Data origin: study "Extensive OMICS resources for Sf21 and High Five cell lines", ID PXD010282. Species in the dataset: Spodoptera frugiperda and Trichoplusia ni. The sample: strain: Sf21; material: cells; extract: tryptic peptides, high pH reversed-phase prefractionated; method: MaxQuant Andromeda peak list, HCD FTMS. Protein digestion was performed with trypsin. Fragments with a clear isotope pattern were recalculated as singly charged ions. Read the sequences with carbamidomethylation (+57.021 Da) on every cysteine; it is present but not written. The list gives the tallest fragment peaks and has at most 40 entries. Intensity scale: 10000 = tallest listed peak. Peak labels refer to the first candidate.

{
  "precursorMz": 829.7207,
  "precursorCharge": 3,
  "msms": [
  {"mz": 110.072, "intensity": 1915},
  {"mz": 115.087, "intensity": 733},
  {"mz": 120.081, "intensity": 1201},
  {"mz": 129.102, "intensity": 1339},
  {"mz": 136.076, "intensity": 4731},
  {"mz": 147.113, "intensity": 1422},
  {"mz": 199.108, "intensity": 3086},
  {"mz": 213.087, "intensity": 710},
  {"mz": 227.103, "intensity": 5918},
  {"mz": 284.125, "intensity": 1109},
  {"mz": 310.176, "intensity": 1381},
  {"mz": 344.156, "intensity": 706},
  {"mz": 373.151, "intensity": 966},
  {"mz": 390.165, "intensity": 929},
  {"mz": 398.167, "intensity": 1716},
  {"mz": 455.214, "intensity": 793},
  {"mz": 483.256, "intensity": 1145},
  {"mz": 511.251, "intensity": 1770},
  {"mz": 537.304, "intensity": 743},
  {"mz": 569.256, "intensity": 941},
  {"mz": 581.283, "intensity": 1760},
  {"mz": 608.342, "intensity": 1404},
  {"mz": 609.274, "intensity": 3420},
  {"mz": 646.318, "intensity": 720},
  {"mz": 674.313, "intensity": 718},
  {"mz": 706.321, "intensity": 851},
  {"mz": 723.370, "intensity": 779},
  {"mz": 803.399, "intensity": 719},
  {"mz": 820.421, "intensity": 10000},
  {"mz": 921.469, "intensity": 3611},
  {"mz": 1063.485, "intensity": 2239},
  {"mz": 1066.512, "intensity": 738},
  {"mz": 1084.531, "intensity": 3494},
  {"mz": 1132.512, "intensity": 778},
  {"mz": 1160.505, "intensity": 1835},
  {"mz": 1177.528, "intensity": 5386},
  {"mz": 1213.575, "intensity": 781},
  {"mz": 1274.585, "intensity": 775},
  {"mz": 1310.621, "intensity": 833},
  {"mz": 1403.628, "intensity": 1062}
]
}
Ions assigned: {"147.11": "y1 +K", "310.18": "y2 +Y", "537.30": "y4 +NL", "608.34": "y5 +A", "723.37": "y6 +D", "820.42": "y7 +P", "921.47": "y8 +T", "1084.53": "y9 +Y", "1213.58": "y10 +E", "1310.62": "y11 +P", "373.15": "b3 +GPW[+31.9898]", "609.27": "b5 +VH", "1063.49": "b9", "1177.53": "b10 +N", "1274.59": "b11 +P", "1403.63": "b12 +E", "129.10": "y1-H2O", "803.40": "y7-NH3", "1066.51": "y9-H2O", "1160.51": "b10-NH3", "581.28": "a5", "199.11": "int(TP)", "213.09": "int(PD)", "227.10": "int(PE)", "284.13": "int(PDA)", "390.17": "int(PEY)", "398.17": "int(PDAN)", "455.21": "int(PEID)", "511.25": "int(PDANL)", "569.26": "int(PEIDN)", "674.31": "int(PDANLY)", "110.07": "immonium H", "136.08": "immonium Y"}
ID: GPW[+31.9898]VHPEIDNPEYTPDANLYK
Certainty: 0.85
Not ruled out: n/a
Theoretical neutral mass: 2486.1390 Da | Precursor mass error: +0.5 ppm | Backbone bonds with an ion: 13 of 20 | Source protein: Calreticulin (LOC118281274, A0A2H1WNA6) | Protein positions: 287-307 | Taxon: Spodoptera frugiperda | Measured neutral mass: 2486.140 Da